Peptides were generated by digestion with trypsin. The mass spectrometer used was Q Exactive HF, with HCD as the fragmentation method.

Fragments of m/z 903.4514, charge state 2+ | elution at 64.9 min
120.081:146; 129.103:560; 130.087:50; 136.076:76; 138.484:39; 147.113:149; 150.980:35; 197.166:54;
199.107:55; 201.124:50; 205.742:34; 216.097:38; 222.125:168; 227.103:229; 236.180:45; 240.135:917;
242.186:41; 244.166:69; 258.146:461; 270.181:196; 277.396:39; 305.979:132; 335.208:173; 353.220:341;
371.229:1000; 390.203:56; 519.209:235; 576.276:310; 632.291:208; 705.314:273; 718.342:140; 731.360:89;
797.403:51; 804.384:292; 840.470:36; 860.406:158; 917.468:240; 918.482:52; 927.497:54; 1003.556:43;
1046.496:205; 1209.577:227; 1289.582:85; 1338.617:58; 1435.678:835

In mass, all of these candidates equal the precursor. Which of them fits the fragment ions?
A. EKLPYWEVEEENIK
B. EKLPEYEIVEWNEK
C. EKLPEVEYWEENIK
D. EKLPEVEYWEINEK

Result: B, EKLPEYEIVEWNEK. Number of matched b and y ions: 6 for A, 13 for B, 7 for C and 8 for D.

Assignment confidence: 0.99
Matched peaks: b3 = 371.229; b2-H2O = 240.135; y11 = 1435.678; y1-H2O = 129.103; b2 = 258.146; b3-H2O = 353.220; y4 = 576.276; y6 = 804.384; y5 = 705.314; y7 = 917.468; internal PEYE = 519.209; internal PE = 227.103; y9 = 1209.577; internal PEYEI = 632.291; y8 = 1046.496; y1 = 147.113; y11++ = 718.342; internal PEYEIV = 731.360; immonium Y = 136.076; y10 = 1338.617; y3 = 390.203; internal PE-CO = 199.107; y1-NH3 = 130.087; internal KL = 242.186